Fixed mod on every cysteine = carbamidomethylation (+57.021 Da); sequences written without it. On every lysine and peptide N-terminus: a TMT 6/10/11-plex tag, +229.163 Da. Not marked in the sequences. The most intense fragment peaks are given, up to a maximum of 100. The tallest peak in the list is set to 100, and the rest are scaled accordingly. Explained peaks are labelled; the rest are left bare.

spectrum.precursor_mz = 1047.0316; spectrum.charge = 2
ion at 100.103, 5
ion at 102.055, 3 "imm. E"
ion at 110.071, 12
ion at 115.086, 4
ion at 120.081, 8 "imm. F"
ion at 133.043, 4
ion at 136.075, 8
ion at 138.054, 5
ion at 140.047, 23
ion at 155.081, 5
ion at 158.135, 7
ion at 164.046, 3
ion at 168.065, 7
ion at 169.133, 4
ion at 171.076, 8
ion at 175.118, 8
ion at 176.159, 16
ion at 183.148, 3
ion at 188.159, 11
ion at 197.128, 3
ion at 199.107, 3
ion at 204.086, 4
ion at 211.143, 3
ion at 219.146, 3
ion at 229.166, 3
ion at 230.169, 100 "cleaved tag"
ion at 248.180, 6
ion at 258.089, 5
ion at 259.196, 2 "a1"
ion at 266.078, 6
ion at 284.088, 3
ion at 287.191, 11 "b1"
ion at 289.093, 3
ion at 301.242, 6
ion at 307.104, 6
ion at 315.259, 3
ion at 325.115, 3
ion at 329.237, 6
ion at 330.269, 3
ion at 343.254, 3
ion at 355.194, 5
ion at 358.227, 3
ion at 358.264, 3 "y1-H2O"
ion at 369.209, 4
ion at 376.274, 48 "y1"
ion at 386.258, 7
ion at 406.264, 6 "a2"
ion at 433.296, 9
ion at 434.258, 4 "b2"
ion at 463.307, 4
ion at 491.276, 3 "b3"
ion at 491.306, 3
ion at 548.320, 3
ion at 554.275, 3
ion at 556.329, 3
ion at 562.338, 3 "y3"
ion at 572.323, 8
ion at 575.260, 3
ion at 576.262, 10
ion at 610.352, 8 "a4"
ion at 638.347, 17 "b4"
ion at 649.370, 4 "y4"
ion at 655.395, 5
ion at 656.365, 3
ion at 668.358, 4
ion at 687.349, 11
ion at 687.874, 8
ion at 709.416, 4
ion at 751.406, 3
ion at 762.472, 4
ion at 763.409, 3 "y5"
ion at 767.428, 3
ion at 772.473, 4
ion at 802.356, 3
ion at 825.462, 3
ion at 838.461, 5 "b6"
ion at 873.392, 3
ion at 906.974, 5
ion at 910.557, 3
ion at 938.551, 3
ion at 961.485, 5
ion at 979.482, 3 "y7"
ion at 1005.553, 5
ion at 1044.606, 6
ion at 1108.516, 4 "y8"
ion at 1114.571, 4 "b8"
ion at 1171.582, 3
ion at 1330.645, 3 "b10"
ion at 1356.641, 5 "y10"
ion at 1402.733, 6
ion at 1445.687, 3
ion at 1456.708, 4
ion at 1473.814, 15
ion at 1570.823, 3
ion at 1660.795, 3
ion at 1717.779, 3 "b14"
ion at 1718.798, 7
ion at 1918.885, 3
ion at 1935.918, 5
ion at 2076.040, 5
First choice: GFGFVTFESENSADK (firm, 99%)
Mods: only the fixed ones; Formula: C89[13C]8H143N19[15N]2O30; Monoisotopic mass: 2092.0519 Da; Mass error: -1.5 ppm; Share of listed intensity explained: 38%; Bond coverage: 12 of 14; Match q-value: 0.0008; Protein's organism: Nematostella vectensis; Measured neutral mass: 2092.049 Da; Order taken from the database: S9-E10, A13-D14

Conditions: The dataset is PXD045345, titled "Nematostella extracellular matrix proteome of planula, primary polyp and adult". The sample was prepared from Nematostella vectensis. Sample conditions: material: decellularized mesoglea (extracellular matrix). Protein cleavage by trypsin. Measured on Q Exactive.